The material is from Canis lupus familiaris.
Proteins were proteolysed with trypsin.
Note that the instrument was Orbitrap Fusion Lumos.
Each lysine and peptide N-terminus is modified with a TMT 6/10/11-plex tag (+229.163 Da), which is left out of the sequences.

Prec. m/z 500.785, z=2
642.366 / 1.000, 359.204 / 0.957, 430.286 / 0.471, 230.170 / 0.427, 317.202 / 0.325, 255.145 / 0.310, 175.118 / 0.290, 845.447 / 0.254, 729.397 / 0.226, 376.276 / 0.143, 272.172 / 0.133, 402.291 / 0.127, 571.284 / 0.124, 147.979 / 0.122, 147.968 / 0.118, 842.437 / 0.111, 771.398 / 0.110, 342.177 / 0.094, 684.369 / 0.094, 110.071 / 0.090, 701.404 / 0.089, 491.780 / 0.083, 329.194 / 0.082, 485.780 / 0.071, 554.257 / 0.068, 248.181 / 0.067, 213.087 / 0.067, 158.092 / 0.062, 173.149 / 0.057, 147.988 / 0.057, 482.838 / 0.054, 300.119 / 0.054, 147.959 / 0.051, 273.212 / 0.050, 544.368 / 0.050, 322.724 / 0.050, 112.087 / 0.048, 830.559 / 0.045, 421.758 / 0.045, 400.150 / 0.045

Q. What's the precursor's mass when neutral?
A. Result 999.555 Da; calc: (m/z − 1.00728) × 2.

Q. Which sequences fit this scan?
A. SLPDSPR
Posterior probability: 98%

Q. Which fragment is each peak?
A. 112.087 -> imm. R-NH3; 158.092 -> y1-NH3+; 175.118 -> y1+; 213.087 -> int(PD); 230.170 -> intact tag; 255.145 -> y2-NH3+; 272.172 -> y2+; 300.119 -> int(PDS); 317.202 -> b1+; 342.177 -> y3-NH3+; 359.204 -> y3+; 402.291 -> a2+; 430.286 -> b2+; 491.780 -> precursor-H2O++; 554.257 -> y5-NH3+; 571.284 -> y5+; 642.366 -> b4+; 684.369 -> y6+; 701.404 -> a5+; 729.397 -> b5+